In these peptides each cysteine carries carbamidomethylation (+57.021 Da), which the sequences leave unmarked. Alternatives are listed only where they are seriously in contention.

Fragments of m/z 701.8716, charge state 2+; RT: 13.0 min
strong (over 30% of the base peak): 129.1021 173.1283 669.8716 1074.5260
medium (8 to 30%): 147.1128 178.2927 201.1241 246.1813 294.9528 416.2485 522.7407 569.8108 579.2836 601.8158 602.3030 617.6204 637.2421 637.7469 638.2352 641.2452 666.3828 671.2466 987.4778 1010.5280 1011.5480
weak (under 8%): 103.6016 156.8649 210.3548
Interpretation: SLKSEQM[+15.9949]SHLVK (99%)
Mods: oxidation on M7
Theoretical neutral mass: 1401.7286 Da
Intensity explained: 72%
Precursor neutral mass: 1401.729 Da
Residues the ladder does not order: S1-L2, E5-H9
Ion assignments: 147.1128 is y1, 246.1813 is y2, 987.4778 is y8, 1074.5260 is y9, 601.8158 is y10²⁺, 201.1241 is b2, 416.2485 is b4, 522.7407 is b9²⁺, 579.2836 is b10²⁺, 129.1021 is y1-H2O, 1010.5280 is y9-CH4SO, 569.8108 is y10-CH4SO²⁺, 173.1283 is a2, 669.8716 is precursor-CH4SO²⁺

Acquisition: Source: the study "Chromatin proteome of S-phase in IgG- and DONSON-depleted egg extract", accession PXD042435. Sample origin: Xenopus laevis. Experimental condition: material: egg extract replicating chromatin; fraction: band 06. Proteolytic enzyme: trypsin. Note that the instrument was Orbitrap Fusion Lumos.